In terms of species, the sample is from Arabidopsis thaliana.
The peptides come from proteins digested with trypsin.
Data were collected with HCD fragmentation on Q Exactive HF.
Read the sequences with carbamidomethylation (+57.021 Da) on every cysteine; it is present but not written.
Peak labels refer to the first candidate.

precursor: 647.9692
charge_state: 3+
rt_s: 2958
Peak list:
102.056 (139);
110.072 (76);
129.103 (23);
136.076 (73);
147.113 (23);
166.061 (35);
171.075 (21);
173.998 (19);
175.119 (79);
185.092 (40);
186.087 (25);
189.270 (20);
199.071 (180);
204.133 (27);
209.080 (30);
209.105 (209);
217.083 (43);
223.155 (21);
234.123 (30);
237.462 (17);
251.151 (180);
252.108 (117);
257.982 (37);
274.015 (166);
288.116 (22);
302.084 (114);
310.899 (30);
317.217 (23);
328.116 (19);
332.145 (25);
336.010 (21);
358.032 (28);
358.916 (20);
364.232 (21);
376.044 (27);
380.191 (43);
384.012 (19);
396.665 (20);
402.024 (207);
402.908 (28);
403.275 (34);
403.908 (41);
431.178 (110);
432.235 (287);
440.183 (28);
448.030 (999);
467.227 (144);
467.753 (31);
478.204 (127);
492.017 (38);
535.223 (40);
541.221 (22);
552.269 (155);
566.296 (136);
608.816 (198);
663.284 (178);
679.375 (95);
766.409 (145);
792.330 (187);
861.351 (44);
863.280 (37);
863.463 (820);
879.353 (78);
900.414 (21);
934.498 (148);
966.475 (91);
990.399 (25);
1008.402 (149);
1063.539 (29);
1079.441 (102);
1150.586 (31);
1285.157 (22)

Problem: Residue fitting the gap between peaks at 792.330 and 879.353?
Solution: Delta = 87.023; match: serine (S) (residue mass 87.032).

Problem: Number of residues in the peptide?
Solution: 17 residues long.

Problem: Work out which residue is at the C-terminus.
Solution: R (arginine).

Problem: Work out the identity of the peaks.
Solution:
- 102.056: imm. E
- 110.072: imm. H
- 136.076: imm. Y
- 175.119: y1
- 185.092: PS internal
- 186.087: GQ internal
- 199.071: ES-H2O internal
- 217.083: ES internal
- 252.108: b2
- 288.116: SEA internal
- 332.145: b6++
- 396.665: b7++
- 431.178: b8-H2O++
- 432.235: y7++
- 440.183: b8++
- 467.227: y3
- 467.753: y8++
- 478.204: b4
- 535.223: b5
- 566.296: y4
- 663.284: b6
- 679.375: y5
- 766.409: y6
- 792.330: b7
- 861.351: b8-H2O
- 863.463: y7
- 879.353: b8
- 934.498: y8
- 990.399: b9-H2O
- 1008.402: b9
- 1063.539: y9
- 1079.441: b10
- 1150.586: y10

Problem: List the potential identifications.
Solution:
1) HNPEGQESEAPSIVYER, 99%

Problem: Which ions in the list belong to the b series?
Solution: b2, b4, b5, b6, b7, b8, b9 and b10.

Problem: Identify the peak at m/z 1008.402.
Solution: m/z 1008.402: b9, the first 9 residues (HNPEGQESE), charge 1+.

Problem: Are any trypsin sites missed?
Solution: No missed sites.

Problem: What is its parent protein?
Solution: (thale cress) hypothetical protein (AT9943_LOCUS13397, A0A7G2EWN5), residues 557 to 573; it is shared, with other genes numbering 5.